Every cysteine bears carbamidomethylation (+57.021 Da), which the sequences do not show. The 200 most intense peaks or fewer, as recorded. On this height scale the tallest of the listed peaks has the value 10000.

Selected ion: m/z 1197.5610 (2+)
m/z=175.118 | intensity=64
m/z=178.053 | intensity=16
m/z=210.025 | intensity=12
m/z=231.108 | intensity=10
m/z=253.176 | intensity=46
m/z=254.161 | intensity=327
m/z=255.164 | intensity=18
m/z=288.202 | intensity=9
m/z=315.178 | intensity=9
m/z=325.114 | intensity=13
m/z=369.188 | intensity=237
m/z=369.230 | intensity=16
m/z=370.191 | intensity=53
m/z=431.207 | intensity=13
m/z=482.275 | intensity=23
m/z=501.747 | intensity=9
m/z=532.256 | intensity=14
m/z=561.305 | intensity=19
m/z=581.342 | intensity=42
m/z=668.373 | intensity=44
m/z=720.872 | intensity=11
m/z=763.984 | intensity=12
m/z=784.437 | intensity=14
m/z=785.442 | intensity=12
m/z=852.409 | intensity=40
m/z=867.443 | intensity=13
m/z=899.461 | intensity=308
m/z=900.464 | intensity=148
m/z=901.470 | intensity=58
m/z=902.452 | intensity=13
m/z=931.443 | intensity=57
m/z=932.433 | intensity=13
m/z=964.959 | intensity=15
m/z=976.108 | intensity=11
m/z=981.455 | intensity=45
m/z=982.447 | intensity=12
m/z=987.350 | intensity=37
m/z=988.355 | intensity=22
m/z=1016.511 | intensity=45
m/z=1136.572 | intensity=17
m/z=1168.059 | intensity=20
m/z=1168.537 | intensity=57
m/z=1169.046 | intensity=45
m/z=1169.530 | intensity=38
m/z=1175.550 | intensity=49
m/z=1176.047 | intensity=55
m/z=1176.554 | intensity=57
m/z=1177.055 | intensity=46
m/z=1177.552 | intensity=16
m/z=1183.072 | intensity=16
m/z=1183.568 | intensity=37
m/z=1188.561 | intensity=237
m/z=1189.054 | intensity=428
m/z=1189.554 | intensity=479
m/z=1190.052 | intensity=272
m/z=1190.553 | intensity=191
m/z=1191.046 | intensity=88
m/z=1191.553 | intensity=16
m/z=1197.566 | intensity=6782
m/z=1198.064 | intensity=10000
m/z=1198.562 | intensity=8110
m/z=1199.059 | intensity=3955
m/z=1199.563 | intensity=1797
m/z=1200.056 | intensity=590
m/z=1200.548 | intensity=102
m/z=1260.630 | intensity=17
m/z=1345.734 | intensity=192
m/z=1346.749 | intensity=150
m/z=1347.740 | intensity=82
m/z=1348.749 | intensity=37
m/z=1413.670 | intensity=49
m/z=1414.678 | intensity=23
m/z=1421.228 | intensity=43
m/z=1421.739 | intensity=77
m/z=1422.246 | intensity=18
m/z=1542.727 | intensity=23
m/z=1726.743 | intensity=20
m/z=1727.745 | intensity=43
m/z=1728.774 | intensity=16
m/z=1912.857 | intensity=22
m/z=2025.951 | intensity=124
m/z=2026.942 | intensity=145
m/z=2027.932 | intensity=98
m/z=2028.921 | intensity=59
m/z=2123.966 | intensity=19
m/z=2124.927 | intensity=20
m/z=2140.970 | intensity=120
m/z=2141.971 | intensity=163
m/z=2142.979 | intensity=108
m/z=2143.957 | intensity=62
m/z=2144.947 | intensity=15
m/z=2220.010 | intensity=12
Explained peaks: 175.118 = y1+ +R; 288.202 = y2+ +L; 852.409 = y7+; 981.455 = y8+ +E; 1726.743 = y16+; 1912.857 = y18+ +VS; 2025.951 = y19+ +I; 2140.970 = y20+ +D; 254.161 = b2+ +RP; 369.188 = b3+ +D; 482.275 = b4+ +I; 581.342 = b5+ +V; 668.373 = b6+ +S; 1413.670 = b14+; 1542.727 = b15+ +E; 2220.010 = b21+; 431.207 = y3-NH3+; 532.256 = y4-NH3+; 2123.966 = y20-NH3+; 964.959 = b19-H2O++; 1188.561 = precursor-H2O++; 1189.054 = precursor-NH3++; 1197.566 = precursor++; 255.164 = b2+ 13C; 370.191 = b3+ 13C; 1189.554 = precursor-NH3++ 13C; 1190.052 = precursor-NH3++ 13C2; 1190.553 = precursor-NH3++ 13C3; 1198.064 = precursor++ 13C; 1198.562 = precursor++ 13C2; 1199.059 = precursor++ 13C3; 1414.678 = b14+ 13C; 2026.942 = y19+ 13C; 2027.932 = y19+ 13C2; 2028.921 = y19+ 13C3; 2141.971 = y20+ 13C; 2142.979 = y20+ 13C2
Leading candidate: RPDIVSPGGNAYGEEMTATCLR [90%]
Modifications: only the fixed ones; Error: -1.2 ppm; Bond coverage: 9 of 21; Species: Synechocystis sp.; Order not fixed by the main ion series: R1-P2, P7-E14, M16-C20

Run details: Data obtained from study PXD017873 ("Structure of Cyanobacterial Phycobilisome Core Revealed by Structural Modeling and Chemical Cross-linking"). Derived from Synechocystis sp. PCC 6803 substr. GT-S. The sample: treatment: BS3 chemical cross-linking. Enzyme: trypsin. These spectra were measured on Q Exactive HF.